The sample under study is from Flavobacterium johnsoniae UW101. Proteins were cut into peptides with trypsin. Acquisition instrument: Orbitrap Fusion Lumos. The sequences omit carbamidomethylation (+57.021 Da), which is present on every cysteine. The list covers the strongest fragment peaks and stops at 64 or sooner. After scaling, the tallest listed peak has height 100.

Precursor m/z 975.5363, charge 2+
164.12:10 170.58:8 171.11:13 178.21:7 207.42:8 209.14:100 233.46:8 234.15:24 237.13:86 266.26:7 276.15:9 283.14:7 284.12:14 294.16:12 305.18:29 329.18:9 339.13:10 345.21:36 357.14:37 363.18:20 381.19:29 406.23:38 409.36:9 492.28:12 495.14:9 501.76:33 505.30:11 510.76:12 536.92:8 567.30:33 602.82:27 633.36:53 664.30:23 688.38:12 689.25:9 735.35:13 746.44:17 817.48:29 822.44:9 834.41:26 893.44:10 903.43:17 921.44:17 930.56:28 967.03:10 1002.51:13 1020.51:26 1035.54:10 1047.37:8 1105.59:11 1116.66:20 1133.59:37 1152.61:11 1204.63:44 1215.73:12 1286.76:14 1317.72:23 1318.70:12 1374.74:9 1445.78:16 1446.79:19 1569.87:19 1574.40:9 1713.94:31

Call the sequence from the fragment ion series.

At charge 2+, a precursor m/z of 975.5363 gives a neutral mass of 1949.058 Da.

y ions, from the C-terminus, starting at water plus a proton (19.018):
y2 234.15: +215.13 = a gap (could be K + S, in either order)
y3 305.18: +71.03 = A
y4 406.23: +101.05 = T
y5 505.30: +99.07 = V
y? 633.36: +128.06 = a gap (could be Q, or A + G, in either order)
y? 746.44: +113.08 = L/I
y? 817.48: +71.04 = A
y? 930.56: +113.08 = L/I
y? 1116.66: +186.10 = a gap (could be S + V, in either order)
y? 1215.73: +99.07 = V
y? 1286.76: +71.03 = A
y? 1713.94: +427.18 = a gap of unknown composition
Last y -> MH+ (whole peptide): 236.13 = a gap (could be H + V, in either order)

We read the b series from the N-terminus, starting from a proton (1.007):
b2 237.13: +236.12 = a gap (could be H + V, in either order)
b3 294.16: +57.03 = G
b4 381.19: +87.03 = S
b? 664.30: +283.11 = a gap of unknown composition
b? 735.35: +71.05 = A
b? 834.41: +99.06 = V
b? 921.44: +87.03 = S
b? 1020.51: +99.07 = V
b? 1133.59: +113.08 = L/I
b? 1204.63: +71.04 = A
b? 1317.72: +113.09 = L/I
b? 1374.74: +57.02 = G
b? 1445.78: +71.04 = A

Reading, N- to C-terminus: (236.12 Da)GS(283.11 Da)AVSVLALGAVTA(215.13 Da) (unresolved stretches are given as masses). L stands for leucine or isoleucine, which have the same mass.

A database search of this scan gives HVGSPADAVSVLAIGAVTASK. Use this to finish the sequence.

- HV: calculated 236.127, observed 236.12
- PAD: calculated 283.117, observed 283.11
- SK: calculated 215.127, observed 215.13
The whole peptide comes to 1949.058 Da, against 1949.058 measured.

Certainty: 99%
Labelled peaks:
171.11 int. AV
209.14 a2
234.15 y2
237.13 b2
276.15 b3-H2O
284.12 int. PAD
294.16 b3
305.18 y3
363.18 b4-H2O
381.19 b4
406.23 y4
501.76 b11-H2O(2+)
505.30 y5
510.76 b11(2+)
567.30 b12(2+)
602.82 b13(2+)
633.36 y7
664.30 b7
735.35 b8
746.44 y8
817.48 y9
834.41 b9
903.43 b10-H2O
921.44 b10
930.56 y10
1002.51 b11-H2O
1020.51 b11
1116.66 y12
1133.59 b12
1204.63 b13
1215.73 y13
1286.76 y14
1317.72 b14
1374.74 b15
1445.78 b16
1446.79 b16 M+1
1713.94 y19